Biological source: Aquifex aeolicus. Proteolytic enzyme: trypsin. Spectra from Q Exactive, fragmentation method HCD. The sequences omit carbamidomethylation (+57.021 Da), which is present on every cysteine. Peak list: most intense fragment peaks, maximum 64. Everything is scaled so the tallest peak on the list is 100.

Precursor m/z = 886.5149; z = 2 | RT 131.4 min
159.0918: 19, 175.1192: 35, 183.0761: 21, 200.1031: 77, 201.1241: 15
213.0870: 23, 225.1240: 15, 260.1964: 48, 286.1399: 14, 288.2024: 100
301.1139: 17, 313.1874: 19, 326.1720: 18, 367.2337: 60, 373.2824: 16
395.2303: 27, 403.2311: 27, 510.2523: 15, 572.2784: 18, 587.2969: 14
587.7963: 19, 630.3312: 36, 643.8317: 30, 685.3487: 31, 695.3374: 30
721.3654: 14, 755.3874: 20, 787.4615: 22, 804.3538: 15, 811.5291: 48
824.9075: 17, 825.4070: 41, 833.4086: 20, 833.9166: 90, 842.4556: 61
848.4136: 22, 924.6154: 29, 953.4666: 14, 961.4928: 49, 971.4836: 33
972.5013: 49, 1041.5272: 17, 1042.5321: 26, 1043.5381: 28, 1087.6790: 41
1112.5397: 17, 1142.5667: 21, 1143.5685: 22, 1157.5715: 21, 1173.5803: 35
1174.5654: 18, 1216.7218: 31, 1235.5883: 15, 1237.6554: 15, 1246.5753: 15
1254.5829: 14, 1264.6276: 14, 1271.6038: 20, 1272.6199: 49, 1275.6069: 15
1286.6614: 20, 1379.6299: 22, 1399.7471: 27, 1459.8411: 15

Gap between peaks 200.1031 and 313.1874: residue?
That is a gap of 113.0843, so it matches leucine or isoleucine (L/I) (residue mass 113.0841).

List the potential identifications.
AQLDKEYLPDLLILK
Posterior probability: 99%
Also possible: none close

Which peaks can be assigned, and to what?
| m/z | ion |
|---|---|
| 183.0761 | b2-NH3 |
| 200.1031 | b2 |
| 260.1964 | y2 |
| 313.1874 | b3 |
| 326.1720 | int(LPD) |
| 373.2824 | y3 |
| 587.2969 | b10²⁺ |
| 587.7963 | b10²⁺ isotope |
| 643.8317 | b11²⁺ |
| 685.3487 | b6 |
| 811.5291 | y7 |
| 848.4136 | b7 |
| 924.6154 | y8 |
| 961.4928 | b8 |
| 1041.5272 | b9-NH3 |
| 1087.6790 | y9 |
| 1173.5803 | b10 |
| 1216.7218 | y10 |
| 1286.6614 | b11 |
| 1399.7471 | b12 |
| 1459.8411 | y12 |